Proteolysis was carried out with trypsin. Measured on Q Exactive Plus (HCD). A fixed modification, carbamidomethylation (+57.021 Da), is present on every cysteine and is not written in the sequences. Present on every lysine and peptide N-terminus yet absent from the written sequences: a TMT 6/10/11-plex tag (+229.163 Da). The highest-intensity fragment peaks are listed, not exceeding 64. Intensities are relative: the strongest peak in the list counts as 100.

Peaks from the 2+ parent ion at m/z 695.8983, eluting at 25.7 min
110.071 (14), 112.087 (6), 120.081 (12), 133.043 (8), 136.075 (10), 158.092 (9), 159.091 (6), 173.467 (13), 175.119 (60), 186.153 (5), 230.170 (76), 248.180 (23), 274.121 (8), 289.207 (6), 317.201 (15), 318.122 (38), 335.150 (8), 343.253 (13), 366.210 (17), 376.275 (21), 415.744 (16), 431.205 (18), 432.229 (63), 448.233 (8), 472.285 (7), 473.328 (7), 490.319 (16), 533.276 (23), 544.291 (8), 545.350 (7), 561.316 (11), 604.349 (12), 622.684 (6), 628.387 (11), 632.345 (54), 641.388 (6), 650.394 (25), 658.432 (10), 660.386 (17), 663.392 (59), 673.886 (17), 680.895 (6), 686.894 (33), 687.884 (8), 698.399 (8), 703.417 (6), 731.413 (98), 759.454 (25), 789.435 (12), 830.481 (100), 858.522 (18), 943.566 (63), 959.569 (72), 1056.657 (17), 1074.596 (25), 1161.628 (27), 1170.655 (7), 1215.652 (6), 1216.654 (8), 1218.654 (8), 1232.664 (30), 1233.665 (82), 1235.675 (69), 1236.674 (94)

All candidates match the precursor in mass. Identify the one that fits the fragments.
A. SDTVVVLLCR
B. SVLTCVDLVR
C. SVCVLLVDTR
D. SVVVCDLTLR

Candidate A, SDTVVVLLCR.

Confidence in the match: very high
Labelled peaks:
immonium R-NH3 112.087
immonium C(cam) 133.043
y(1)-NH3 158.092
y(1) 175.119
whole tag 230.170
int. LC 274.121
a(1) 289.207
b(1) 317.201
y(2)-NH3 318.122
y(2) 335.150
y(3)-NH3 431.205
b(2) 432.229
y(3) 448.233
b(3) 533.276
y(4)-NH3 544.291
y(4) 561.316
a(4) 604.349
b(4) 632.345
y(5) 660.386
precursor-H2O^2 686.894
a(5) 703.417
b(5) 731.413
y(6) 759.454
b(6) 830.481
y(7) 858.522
b(7) 943.566
y(8) 959.569
b(8) 1056.657
y(9) 1074.596